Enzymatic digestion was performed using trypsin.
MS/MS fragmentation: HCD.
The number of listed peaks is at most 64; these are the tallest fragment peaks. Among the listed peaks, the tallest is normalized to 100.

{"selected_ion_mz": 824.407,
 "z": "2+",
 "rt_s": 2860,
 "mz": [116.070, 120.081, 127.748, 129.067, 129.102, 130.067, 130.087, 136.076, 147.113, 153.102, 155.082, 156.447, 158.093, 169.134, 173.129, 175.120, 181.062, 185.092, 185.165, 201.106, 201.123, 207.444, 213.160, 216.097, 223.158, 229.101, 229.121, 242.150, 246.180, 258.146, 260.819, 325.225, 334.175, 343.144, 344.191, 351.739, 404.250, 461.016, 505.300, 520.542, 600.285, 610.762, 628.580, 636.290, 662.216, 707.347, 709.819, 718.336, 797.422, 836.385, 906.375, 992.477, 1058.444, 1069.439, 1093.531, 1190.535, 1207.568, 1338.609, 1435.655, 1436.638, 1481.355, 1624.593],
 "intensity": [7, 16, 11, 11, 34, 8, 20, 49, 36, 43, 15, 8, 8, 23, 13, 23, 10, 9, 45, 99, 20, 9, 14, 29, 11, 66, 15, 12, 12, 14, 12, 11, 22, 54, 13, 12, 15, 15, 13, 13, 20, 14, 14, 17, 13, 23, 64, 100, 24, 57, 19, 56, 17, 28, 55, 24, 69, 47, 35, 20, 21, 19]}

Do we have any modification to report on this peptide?
No, none to report.

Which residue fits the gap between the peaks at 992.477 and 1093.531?
The step is 101.054; threonine (T) has residue mass 101.048 and matches it.

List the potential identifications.
VLPMNTGVEACESAVK
Confidence: 99%

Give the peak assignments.
147.11,y1 +K
246.18,y2 +V
404.25,y4 +SA
636.29,y6 +CE
707.35,y7 +A
836.39,y8 +E
992.48,y10 +GV
1093.53,y11 +T
1207.57,y12 +N
1338.61,y13 +M
1435.66,y14 +P
718.34,y14^2
213.16,b2 +VL
129.10,y1-18
130.09,y1-17
1190.54,y12-17
709.82,y14-17^2
185.17,a2
201.11,int. PM-28
201.12,int. VE-28
216.10,int. NT
229.10,int. PM
229.12,int. VE
258.15,int. TGV
343.14,int. PMN
600.29,int. PMNTGV

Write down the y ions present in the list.
y1, y2, y4, y6, y7, y8, y10, y11, y12, y13 and y14.

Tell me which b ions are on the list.
b2.

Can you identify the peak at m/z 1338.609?
m/z 1338.609, ion y13, the last 13 residues (MNTGVEACESAVK), charge 1+.

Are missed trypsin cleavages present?
Zero missed sites.